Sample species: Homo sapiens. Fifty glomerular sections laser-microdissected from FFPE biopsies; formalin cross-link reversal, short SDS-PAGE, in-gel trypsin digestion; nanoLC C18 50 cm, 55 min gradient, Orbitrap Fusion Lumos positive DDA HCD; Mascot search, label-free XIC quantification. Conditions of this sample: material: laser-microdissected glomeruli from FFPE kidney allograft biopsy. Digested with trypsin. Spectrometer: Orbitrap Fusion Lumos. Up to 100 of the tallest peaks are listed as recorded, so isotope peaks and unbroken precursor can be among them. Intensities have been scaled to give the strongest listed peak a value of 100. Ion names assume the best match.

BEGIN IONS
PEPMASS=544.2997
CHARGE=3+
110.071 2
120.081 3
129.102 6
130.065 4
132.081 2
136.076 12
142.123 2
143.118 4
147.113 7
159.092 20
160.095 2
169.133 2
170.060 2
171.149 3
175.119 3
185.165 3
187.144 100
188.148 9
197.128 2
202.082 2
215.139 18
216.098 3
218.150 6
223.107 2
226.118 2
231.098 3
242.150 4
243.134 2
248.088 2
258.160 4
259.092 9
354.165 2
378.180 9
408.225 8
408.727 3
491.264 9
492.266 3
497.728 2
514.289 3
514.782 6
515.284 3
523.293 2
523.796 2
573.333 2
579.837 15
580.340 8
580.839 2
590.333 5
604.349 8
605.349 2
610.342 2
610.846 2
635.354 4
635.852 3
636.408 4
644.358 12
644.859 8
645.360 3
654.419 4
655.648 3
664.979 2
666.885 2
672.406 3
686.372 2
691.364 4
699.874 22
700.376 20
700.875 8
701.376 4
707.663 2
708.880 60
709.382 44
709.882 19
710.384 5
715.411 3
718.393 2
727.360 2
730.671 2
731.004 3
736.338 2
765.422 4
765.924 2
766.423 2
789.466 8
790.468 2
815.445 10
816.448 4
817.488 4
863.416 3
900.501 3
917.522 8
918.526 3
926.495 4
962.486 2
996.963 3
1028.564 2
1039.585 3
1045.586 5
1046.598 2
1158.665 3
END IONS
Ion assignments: 129.102 is y1-H2O; 147.113 is y1; 187.144 is a2; 188.148 is a2 M+1; 197.128 is b2-H2O; 215.139 is b2; 218.150 is y2; 231.098 is int. EE-CO; 242.150 is int. LQ; 243.134 is int. IE; 259.092 is int. EE; 378.180 is y3; 491.264 is y4; 492.266 is y4 M+1; 514.782 is y8-NH3++; 515.284 is y8-NH3++ M+1; 523.293 is y8++; 523.796 is y8++ M+1; 579.837 is y9++; 580.340 is y9++ M+1; 580.839 is y9++ M+2; 604.349 is y5; 605.349 is y5 M+1; 635.354 is y10-H2O++; 635.852 is y10-H2O++ M+1; 644.358 is y10++; 644.859 is y10++ M+1; 645.360 is y10++ M+2; 699.874 is y11-H2O++; 700.376 is y11-H2O++ M+1; 700.875 is y11-H2O++ M+2; 701.376 is y11-H2O++ M+3; 708.880 is y11++; 709.382 is y11++ M+1; 709.882 is y11++ M+2; 710.384 is y11++ M+3; 765.422 is y12++; 765.924 is y12++ M+1; 766.423 is y12++ M+2; 789.466 is y6; 790.468 is y6 M+1; 900.501 is y7-NH3; 917.522 is y7; 918.526 is y7 M+1; 1028.564 is y8-NH3; 1045.586 is y8; 1046.598 is y8 M+1; 1158.665 is y9
Peptide: TIEELQQK(+57.02)ILC(+57.02)AK
Conf.: strong
Modifications: carbamidomethylation on K8 and carbamidomethylation on C11
Molecular formula: C70H123N19O23S
Error: +0.8 ppm
Explained intensity: 73%
Cleavages seen: 12 of 12
Source protein: Keratin, type I cuticular Ha4 (KRT34, O76011)
Residues: 109-121
Taxon: Homo sapiens
Observed mass: 1629.877 Da
Order not shown by the fragments: none